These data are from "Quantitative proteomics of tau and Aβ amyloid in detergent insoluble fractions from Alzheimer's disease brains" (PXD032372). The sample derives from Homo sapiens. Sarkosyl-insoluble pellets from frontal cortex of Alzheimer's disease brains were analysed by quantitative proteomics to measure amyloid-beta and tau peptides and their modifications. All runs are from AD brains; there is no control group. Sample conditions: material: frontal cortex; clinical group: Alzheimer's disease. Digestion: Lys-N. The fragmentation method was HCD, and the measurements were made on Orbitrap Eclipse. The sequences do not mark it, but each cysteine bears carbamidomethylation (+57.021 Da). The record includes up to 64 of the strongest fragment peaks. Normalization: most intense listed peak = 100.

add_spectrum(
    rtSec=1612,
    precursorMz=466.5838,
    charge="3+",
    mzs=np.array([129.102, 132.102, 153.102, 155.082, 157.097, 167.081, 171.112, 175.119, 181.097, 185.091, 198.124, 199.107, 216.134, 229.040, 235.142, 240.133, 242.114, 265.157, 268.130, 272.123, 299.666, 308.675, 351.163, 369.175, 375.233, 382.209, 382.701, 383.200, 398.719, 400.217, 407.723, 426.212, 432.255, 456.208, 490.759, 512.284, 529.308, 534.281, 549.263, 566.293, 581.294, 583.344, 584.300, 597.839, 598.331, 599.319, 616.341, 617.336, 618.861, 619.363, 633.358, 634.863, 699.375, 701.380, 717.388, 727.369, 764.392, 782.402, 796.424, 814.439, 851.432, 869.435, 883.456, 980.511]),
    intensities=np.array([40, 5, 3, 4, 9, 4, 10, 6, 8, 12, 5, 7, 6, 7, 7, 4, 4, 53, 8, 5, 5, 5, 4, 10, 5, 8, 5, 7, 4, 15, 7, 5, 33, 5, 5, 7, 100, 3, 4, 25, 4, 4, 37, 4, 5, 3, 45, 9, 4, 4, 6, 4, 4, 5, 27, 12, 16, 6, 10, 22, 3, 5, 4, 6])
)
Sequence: KSPSPSPTSPGSLR (0.99)
Modifications: none | Elemental formula: C59H100N18O21 | Calculated monoisotopic mass: 1396.7310 Da | Error: -1.1 ppm | Share of listed intensity explained: 77% | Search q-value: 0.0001 | Species: Homo sapiens | Precursor neutral mass: 1396.730 Da
Annotated peaks: {"y5": 529.308, "y5^2": 265.157, "y6": 616.341, "b6": 584.300, "y4": 432.255, "y7": 717.388, "b6-H2O": 566.293, "y8": 814.439, "b8-H2O": 764.392, "b4": 400.217, "internal SP": 185.091, "y8-H2O": 796.424, "internal SPSP": 369.175, "b3^2": 157.097, "b4-H2O": 382.209, "b2-NH3": 199.107, "y5-NH3": 512.284, "y8^2": 407.723, "y1": 175.119, "b8": 782.402, "b2": 216.134, "y10-H2O": 980.511, "y6-H2O": 598.331, "y10-H2O^2": 490.759, "y3": 375.233, "y6^2": 308.675, "b9": 869.435, "b8-H2O^2": 382.701, "y6-H2O^2": 299.666, "internal SPS": 272.123, "b9-H2O^2": 426.212, "b2-H2O": 198.124, "b5-H2O^2": 240.133, "y8-H2O^2": 398.719, "internal PG": 155.082, "y9-H2O": 883.456, "internal SPG": 242.114, "y7-H2O": 699.375, "internal SP-H2O": 167.081, "y6-NH3": 599.319, "y11-H2O^2": 534.281}